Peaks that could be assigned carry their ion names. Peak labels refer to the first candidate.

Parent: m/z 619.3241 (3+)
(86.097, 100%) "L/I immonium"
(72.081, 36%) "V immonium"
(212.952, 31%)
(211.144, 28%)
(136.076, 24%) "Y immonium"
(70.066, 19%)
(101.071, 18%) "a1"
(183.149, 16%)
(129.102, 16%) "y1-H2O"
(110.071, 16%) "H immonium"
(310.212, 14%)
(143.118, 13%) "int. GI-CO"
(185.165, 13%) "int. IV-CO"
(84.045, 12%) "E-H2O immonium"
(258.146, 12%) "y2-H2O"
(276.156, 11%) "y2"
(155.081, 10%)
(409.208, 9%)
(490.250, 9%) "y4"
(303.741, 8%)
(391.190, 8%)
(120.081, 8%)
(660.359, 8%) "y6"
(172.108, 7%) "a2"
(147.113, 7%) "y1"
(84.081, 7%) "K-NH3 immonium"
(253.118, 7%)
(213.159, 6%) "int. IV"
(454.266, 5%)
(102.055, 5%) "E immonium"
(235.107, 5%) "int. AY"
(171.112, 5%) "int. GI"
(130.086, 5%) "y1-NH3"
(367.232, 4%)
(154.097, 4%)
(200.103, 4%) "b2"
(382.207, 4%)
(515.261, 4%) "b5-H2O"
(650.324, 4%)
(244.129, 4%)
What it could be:
1) QAYGIHQVDLAGIVDEK (very likely, 90%)
Modifications: none
Chemical formula: C82H130N22O27
Theoretical neutral mass: 1854.9476 Da
Mass error: +1.6 ppm
Matched intensity: 65%
Backbone bonds with an ion: 5 of 16
Protein's organism: Fructobacillus tropaeoli
Peptide ends: one end was not made by the enzyme

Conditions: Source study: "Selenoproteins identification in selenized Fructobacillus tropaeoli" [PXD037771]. The sample was obtained from Fructobacillus tropaeoli. Cell-free extract separated by SEC (Superdex 200) with ICP-MS detection of Se; main peak collected, reduced (DTT), alkylated (iodoacetamide), trypsin digested on filter; nanoLC C18 90 min gradient, Q Exactive HF MS/MS. Recorded for this sample: strain: CRL 2034; material: cell-free extract; medium: MRSf; time: 24 h growth; extract: size-exclusion chromatography selenium peak fraction, trypsin digest. For digestion, trypsin was used. Setup: Q Exactive HF, HCD.